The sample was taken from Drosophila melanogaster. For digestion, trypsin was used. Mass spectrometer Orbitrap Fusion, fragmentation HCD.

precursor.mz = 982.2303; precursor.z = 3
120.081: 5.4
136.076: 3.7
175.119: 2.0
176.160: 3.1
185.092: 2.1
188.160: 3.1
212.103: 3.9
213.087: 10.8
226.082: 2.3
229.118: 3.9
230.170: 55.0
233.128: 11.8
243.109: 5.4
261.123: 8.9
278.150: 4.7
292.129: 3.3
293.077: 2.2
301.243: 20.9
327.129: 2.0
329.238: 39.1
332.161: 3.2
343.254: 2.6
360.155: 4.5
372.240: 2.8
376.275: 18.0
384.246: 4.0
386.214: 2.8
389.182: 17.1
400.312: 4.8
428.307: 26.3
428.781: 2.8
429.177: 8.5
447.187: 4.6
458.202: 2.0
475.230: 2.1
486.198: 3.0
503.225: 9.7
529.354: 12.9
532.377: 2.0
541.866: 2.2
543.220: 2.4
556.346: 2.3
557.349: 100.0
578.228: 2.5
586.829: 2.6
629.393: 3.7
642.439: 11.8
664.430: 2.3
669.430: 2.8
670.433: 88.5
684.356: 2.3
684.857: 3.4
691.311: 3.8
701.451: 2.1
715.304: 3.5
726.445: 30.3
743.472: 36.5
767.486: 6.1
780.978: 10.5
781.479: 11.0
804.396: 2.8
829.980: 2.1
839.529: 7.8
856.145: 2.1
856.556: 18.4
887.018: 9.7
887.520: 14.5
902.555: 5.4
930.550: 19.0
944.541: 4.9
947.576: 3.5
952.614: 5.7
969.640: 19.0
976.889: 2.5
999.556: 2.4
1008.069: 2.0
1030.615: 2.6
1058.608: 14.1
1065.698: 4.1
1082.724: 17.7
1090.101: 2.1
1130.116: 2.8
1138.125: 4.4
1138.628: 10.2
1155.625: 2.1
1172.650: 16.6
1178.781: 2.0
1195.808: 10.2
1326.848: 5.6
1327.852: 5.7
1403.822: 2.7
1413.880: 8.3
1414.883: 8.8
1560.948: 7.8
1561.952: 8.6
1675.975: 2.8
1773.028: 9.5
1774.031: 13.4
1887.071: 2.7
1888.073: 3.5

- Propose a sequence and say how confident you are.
  [+229.1629]-VVELPYQNPDFSMLLLLPNRK[+229.1629], probability 99%

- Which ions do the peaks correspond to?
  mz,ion
376.275,y_1
532.377,y_2
743.472,y_4
372.240,y_4²⁺
856.556,y_5
428.781,y_5²⁺
969.640,y_6
1082.724,y_7
541.866,y_7²⁺
1195.808,y_8
1326.848,y_9
1413.880,y_10
1560.948,y_11
780.978,y_11²⁺
1675.975,y_12
1773.028,y_13
887.018,y_13²⁺
1887.071,y_14
1008.069,y_15²⁺
1138.125,y_17²⁺
329.238,b_1
428.307,b_2
557.349,b_3
670.433,b_4
767.486,b_5
930.550,b_6
1058.608,b_7
1172.650,b_8
629.393,y_3-NH3
726.445,y_4-NH3
839.529,y_5-NH3
952.614,y_6-NH3
1065.698,y_7-NH3
1178.781,y_8-NH3
829.980,y_12-NH3²⁺
999.556,y_15-NH3²⁺
1155.625,b_8-NH3
301.243,a_1
400.312,a_2
529.354,a_3
642.439,a_4
902.555,a_6
1030.615,a_7
185.092,internal PD-CO
212.103,internal NP
213.087,internal PD
229.118,internal VE
233.128,internal PY-CO
243.109,internal QN
261.123,internal PY
292.129,internal YQ
327.129,internal NPD
332.161,internal SML
360.155,internal PDF
389.182,internal PYQ
447.187,internal PDFS
503.225,internal PYQN
578.228,internal PDFSM
691.311,internal PDFSML
715.304,internal PYQNPD
120.081,F immonium
136.076,Y immonium
230.170,tag ion
781.479,y_11²⁺ iso1
887.520,y_13²⁺ iso1
1138.628,y_17²⁺ iso1
1327.852,y_9 iso1
1414.883,y_10 iso1
1561.952,y_11 iso1
1774.031,y_13 iso1
1888.073,y_14 iso1

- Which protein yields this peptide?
  Serpin, putative (Spn43Ab, Q9U5W8), residues 237 to 257.

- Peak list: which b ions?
  b1, b2, b3, b4, b5, b6, b7 and b8.